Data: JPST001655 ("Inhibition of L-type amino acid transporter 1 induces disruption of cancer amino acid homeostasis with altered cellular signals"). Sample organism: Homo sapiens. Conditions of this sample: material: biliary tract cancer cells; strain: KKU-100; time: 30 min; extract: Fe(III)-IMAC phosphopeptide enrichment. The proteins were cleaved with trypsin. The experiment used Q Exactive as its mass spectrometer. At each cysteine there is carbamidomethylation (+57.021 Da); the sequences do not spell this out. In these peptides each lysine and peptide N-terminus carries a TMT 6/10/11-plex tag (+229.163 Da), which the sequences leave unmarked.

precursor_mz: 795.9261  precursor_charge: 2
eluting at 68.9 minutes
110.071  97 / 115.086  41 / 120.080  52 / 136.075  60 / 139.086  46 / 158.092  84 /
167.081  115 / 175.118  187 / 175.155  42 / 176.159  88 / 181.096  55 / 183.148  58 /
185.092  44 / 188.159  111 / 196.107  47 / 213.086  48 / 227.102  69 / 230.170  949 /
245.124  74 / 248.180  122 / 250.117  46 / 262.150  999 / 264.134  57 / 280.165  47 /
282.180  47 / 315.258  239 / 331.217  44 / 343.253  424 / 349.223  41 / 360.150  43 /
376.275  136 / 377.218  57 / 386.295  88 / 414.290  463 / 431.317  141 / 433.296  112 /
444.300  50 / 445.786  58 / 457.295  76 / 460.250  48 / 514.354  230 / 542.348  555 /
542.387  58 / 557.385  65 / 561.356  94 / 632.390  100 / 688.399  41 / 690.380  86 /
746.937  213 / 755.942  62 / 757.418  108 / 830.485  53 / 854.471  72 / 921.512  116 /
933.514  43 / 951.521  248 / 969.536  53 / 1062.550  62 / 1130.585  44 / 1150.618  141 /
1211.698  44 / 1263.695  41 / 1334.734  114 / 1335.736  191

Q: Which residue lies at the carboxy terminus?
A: Arginine (R)

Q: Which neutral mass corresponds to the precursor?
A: Using (m/z − 1.00728) × 2, the mass is 1589.838 Da.

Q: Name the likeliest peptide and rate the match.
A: {"LAQPPS(+79.97)LVVDSR": "99%"}

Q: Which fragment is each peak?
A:
262.150 y2
230.170 intact tag
542.348 b3
414.290 b2
343.253 b1
951.521 y9-H3PO4
315.258 a1
514.354 a3
746.937 prec-H3PO4^2+
175.118 y1
1150.618 y11-H3PO4
757.418 y7-H3PO4
386.295 a2
158.092 y1-NH3
245.124 y2-NH3
854.471 y8-H3PO4
360.150 y3-NH3
688.399 y6